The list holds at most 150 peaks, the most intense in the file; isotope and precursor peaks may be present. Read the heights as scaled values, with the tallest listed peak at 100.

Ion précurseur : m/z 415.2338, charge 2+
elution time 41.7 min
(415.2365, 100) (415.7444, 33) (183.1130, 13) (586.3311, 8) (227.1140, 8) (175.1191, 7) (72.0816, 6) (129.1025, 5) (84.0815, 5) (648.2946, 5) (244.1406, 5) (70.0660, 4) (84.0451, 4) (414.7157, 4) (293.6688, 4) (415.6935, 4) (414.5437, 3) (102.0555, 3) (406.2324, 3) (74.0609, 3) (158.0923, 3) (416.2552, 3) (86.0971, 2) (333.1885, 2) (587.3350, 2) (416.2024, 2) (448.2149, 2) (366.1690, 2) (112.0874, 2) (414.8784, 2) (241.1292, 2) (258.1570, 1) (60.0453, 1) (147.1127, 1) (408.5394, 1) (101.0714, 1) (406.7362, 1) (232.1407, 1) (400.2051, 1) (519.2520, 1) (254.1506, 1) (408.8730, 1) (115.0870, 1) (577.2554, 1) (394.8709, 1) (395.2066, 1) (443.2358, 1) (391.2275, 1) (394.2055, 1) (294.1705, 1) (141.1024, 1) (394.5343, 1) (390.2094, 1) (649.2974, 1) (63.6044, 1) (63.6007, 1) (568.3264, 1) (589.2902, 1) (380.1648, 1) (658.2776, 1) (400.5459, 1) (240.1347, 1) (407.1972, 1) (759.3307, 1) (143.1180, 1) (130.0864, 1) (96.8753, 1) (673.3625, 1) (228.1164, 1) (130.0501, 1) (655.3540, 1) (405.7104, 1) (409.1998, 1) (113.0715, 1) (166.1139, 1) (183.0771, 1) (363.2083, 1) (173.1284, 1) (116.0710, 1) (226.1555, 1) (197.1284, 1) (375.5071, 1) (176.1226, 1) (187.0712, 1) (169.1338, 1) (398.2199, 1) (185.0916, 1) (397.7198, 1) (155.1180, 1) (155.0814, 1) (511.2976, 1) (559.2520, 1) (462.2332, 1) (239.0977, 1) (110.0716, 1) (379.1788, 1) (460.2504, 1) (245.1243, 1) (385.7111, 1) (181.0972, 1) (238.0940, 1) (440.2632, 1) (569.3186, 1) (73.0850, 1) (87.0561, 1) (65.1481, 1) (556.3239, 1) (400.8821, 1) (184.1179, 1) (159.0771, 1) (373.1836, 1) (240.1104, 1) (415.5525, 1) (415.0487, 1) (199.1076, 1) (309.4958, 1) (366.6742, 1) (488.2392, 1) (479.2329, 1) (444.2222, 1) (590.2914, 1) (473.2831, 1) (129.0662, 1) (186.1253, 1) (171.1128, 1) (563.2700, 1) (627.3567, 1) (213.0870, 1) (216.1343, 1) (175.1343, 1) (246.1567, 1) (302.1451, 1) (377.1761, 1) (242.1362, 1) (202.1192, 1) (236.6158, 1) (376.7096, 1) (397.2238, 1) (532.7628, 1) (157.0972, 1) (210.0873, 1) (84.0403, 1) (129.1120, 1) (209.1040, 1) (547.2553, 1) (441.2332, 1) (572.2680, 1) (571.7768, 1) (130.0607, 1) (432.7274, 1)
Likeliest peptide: SRPVAGSR - highly likely
Modified residues: none; Formula: C33H60N14O11; Theoretical neutral mass: 828.4566 Da; Precursor error: -4.3 ppm; Share of listed intensity explained: 51%; Residues the ladder does not order: S1-R2, P3-V4
Fragment matches: 415.24 (prec++); 586.33 (y6+); 227.11 (b2-NH3+); 175.12 (y1+); 72.08 (imm(V)); 244.14 (b2+); 70.07 (imm(P)); 293.67 (y6++); 406.23 (prec-H2O++); 158.09 (y1-NH3+); 587.34 (y6+ isotope); 112.09 (imm(R-NH3)); 60.05 (a1+); 406.74 (prec-H2O++ isotope); 294.17 (y6++ isotope); 390.21 (y4+); 568.33 (b6+); 228.12 (b2-NH3+ isotope); 655.35 (b7+); 363.21 (y7-NH3++); 176.12 (y1+ isotope); 511.30 (b5+); 245.12 (y2-NH3+); 440.26 (b4+); 73.09 (imm(V) isotope); 373.18 (y4-NH3+); 627.36 (a7+); 302.15 (y3-NH3+); 129.11 (imm(R))

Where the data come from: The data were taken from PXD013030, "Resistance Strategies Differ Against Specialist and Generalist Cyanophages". Digestion: trypsin. How were the spectra acquired? On Q Exactive, using HCD.